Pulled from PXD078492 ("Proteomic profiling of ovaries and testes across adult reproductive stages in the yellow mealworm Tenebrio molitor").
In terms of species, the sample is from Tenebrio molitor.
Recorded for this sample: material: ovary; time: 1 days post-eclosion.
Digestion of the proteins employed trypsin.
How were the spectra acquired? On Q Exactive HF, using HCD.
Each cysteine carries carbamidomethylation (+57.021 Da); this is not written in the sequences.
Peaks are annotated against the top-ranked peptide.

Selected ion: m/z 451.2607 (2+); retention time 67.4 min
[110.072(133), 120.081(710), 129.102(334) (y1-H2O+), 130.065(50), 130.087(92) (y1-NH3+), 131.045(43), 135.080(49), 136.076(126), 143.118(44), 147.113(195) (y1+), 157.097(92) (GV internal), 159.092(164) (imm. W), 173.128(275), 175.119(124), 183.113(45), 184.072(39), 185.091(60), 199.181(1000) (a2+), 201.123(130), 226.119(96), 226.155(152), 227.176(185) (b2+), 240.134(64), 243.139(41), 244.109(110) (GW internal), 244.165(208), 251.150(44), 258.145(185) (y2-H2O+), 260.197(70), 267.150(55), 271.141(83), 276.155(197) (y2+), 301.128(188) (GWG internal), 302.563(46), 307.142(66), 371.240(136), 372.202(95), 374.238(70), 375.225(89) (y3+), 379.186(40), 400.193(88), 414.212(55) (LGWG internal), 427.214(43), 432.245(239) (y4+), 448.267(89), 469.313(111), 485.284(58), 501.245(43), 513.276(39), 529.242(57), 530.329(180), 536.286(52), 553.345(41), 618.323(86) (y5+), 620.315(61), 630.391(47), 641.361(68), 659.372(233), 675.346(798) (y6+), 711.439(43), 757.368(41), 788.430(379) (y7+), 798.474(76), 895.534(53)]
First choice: ILGWGVEK
Chance of being right: 99%
Precursor mass error: -0.1 ppm
Matched intensity: 49%
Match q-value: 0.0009